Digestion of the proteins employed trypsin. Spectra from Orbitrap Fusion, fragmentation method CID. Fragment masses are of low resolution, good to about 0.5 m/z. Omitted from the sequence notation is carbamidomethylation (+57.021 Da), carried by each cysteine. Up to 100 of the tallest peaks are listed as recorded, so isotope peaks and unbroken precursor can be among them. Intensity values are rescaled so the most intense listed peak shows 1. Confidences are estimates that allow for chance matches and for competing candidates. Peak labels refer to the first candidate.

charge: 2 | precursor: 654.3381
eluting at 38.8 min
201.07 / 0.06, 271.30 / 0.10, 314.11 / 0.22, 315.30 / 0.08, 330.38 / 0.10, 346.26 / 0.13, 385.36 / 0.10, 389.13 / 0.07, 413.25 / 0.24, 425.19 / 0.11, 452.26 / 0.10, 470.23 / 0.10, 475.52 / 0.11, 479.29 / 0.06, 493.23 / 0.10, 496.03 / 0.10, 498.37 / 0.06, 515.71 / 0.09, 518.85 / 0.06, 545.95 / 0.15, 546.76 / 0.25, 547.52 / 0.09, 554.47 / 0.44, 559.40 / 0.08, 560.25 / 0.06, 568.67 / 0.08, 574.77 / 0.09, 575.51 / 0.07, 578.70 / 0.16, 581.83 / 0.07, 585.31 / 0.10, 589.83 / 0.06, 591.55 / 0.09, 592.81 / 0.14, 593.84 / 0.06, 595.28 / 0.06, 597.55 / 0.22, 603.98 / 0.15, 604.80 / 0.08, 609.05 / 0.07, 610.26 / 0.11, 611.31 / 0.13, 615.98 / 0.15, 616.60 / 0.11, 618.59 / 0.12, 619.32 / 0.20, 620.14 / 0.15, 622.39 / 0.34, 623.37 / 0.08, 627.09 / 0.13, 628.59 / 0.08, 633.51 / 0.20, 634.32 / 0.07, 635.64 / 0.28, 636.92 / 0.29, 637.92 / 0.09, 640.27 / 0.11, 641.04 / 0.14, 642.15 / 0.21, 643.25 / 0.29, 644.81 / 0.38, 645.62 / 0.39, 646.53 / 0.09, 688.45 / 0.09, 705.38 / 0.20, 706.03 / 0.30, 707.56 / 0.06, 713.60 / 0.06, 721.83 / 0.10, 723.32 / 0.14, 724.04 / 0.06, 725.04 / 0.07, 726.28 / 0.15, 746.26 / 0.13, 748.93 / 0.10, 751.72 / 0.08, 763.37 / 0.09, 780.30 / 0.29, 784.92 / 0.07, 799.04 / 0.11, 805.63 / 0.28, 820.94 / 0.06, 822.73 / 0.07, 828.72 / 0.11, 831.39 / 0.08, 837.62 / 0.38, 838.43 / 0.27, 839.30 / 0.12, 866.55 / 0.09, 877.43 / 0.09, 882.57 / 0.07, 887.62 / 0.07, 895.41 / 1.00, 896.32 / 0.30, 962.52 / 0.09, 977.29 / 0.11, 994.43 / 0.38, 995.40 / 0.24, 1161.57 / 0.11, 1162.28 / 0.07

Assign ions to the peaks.
346.26 → y(3)+ +AQK
493.23 → y(4)+ +M(+15.99)
622.39 → y(5)+ +E
723.32 → y(6)+ +T
895.41 → y(8)+ +GD
994.43 → y(9)+ +V
554.47 → y(10)++ +I
201.07 → b(2)+ +SL
314.11 → b(3)+ +I
413.25 → b(4)+ +V
470.23 → b(5)+ +G
585.31 → b(6)+ +D
962.52 → b(9)+ +TEM(+15.99)
1161.57 → b(11)+ +AQ
452.26 → b(5)-H2O+
385.36 → a(4)+
645.62 → p-H2O++
623.37 → y(5)+ isotope
896.32 → y(8)+ isotope
995.40 → y(9)+ isotope

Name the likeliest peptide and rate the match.
SLIVGDTEM(+15.99)AQK, probability 0.99

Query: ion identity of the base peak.
m/z 895.41 represents y(8)+, namely the last 8 residues (GDTEMAQK), charge 1+.